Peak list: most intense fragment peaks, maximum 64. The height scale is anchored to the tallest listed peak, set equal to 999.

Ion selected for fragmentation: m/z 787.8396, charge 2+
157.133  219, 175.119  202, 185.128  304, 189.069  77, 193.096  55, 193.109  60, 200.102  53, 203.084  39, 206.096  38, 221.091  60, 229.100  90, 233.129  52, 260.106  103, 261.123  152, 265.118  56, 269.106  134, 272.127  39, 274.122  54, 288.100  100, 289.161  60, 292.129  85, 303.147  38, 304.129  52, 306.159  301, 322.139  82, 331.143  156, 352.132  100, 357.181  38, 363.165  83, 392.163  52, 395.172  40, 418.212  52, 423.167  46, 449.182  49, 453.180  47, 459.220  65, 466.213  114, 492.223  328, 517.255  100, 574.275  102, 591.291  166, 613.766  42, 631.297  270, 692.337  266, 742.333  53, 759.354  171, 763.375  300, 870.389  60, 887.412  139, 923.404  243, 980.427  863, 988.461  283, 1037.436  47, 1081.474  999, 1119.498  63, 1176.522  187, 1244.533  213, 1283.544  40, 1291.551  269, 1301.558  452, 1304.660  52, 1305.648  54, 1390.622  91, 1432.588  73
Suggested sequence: AAMGYTGC(cam)ATVGEMR
Chance of being right: 99%
Runners-up: n/a
PTMs: carbamidomethylation on C8
Calculated mass: 1573.6687 Da
Mass error: -2.6 ppm
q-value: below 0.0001
Protein match: Inosine-5'-monophosphate dehydrogenase (guaB, Q5LRT5)
Residues: 435-449
Species: Ruegeria pomeroyi
Precursor neutral mass: 1573.665 Da
Order not fixed by the main ion series: G12-E13
Matched peaks: 175.119: y1+, 306.159: y2+, 492.223: y4+, 591.291: y5+, 692.337: y6+, 763.375: y7+, 923.404: y8+, 980.427: y9+, 1081.474: y10+, 1244.533: y11+, 1301.558: y12+, 1432.588: y13+, 274.122: b3+, 331.143: b4+, 613.766: y11-H2O++, 1283.544: y12-H2O+, 303.147: a4+, 189.069: internal MG, 193.096: internal GY-CO, 203.084: internal AM, 221.091: internal GY, 260.106: internal AMG, 265.118: internal YT, 304.129: internal GYT-H2O, 322.139: internal GYT, 352.132: internal MGY, 423.167: internal AMGY, 453.180: internal MGYT
Further peaks fit a co-eluting peptide: ALVDGMTQQGGPMNR/2 at m/z 787.87, with 185.128: b2+, 289.161: y2+, 517.255: y4+, 574.275: y5+, 631.297: y6+, 759.354: y7+, 887.412: y8+, 988.461: y9+, 1119.498: y10+, 1176.522: y11+, 1291.551: y12+, 1390.622: y13+

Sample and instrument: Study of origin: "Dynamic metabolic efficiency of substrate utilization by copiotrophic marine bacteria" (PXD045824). The study's record names Alteromonas macleodii and Ruegeria pomeroyi DSS-3. Experimental condition: strain: DSS-3; material: cells; medium: acetate. Proteins were subjected to digestion with trypsin. Mass spectrometer: Orbitrap Fusion.